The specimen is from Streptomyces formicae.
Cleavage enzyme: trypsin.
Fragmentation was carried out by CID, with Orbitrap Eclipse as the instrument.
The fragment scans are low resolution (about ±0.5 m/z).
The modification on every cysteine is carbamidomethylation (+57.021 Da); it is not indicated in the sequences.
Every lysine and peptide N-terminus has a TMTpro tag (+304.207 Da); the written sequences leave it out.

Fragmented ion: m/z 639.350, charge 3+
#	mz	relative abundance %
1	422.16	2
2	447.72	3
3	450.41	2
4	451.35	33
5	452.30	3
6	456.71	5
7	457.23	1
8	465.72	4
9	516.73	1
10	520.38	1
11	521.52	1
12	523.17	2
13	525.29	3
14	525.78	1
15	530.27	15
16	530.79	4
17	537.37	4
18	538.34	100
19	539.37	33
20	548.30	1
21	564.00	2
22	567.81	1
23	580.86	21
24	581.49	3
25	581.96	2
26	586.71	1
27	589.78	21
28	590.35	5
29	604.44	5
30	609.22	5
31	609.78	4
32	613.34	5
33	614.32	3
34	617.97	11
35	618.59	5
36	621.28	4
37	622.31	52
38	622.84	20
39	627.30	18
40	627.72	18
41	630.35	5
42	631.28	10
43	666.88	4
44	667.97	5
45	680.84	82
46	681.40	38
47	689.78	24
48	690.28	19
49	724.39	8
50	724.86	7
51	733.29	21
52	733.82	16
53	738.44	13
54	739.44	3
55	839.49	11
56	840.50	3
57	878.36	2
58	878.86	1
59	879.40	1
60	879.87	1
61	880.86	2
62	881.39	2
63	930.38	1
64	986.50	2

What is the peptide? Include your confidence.
AHENSSFTTVSK
Certainty: 99%
Not ruled out: nothing close

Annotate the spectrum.
451.35,y1
452.30,y1+i
465.72,b6^2
530.27,b7-H2O^2
537.37,y7^2
538.34,y2
580.86,y8^2 or b8-H2O^2
589.78,b8^2
631.28,b9-H2O^2
680.84,b10-H2O^2
689.78,b10^2
733.29,b11^2
738.44,y4
839.49,y5
840.50,y5+i

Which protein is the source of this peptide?
Putative lipoprotein (KY5_5078, A0A291QF03), residues 137 to 148.

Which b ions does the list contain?
b6, b8, b10 and b11.